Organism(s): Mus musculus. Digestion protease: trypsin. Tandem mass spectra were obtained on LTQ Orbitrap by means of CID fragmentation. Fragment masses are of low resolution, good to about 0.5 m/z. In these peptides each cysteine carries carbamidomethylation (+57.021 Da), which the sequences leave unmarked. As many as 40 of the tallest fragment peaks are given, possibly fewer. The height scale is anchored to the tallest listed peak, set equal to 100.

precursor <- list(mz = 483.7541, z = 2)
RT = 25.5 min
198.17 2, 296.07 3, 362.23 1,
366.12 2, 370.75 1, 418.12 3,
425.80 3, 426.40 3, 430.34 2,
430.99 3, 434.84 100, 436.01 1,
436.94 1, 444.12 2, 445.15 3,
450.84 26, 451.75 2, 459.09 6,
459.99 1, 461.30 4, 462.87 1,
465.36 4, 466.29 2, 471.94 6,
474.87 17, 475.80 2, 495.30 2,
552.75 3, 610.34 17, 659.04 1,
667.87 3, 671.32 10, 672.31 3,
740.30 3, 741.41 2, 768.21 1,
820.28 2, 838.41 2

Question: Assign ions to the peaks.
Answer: y4 at 461.30, y6 +PL at 671.32, y7 +S[Phospho] at 838.41, b2 +KS[Phospho] at 296.07, y7-98 at 740.30, b2-98 at 198.17, b5-98 at 495.30, parent-98^2 at 434.84, parent-18^2 at 474.87, y6 iso1 at 672.31, y7-98 iso1 at 741.41

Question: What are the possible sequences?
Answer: KS[Phospho]PLSVQK
ID confidence: 90%
Also possible: KS[Phospho]LPKADK, probability 10%

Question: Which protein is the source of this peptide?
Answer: Histone-lysine N-methyltransferase NSD2 (Nsd2, Q8BVE8), residues 7 to 14.

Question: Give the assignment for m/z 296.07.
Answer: m/z 296.07 is labelled b2, which refers to the first 2 residues (KS), charge 1+.